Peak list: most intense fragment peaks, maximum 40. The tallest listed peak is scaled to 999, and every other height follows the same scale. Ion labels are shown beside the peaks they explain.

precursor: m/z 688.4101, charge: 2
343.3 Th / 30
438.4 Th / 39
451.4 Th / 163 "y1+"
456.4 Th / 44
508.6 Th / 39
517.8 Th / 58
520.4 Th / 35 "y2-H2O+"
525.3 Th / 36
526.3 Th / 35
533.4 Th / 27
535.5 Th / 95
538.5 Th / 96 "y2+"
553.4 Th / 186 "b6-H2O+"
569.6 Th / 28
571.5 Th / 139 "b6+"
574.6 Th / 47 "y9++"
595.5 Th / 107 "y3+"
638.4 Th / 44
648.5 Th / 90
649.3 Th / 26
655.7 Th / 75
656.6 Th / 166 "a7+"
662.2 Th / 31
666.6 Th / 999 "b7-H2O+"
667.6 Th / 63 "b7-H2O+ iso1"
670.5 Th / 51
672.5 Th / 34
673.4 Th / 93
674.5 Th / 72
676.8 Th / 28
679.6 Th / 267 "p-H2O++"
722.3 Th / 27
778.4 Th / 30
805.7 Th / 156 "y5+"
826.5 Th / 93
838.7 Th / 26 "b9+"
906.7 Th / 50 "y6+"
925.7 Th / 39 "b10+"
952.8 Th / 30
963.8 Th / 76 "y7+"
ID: LDLAGTLPGSK[TMTpro]
Confidence: confident
PTMs: a TMTpro tag on K11
Molecular formula: C55[13C]7H107N13[15N]2O19
Monoisotopic mass: 1374.8043 Da
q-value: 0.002
From protein: Proliferation marker protein Ki-67 (MKI67, P46013)
Position in protein: 1198-1208
Species: Homo sapiens

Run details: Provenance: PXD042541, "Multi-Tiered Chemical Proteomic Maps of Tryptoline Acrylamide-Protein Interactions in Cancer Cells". Sample origin: Homo sapiens. Protease for the digest: trypsin. Fragmentation: CID. MS2 resolution: low (0.5 m/z tolerance).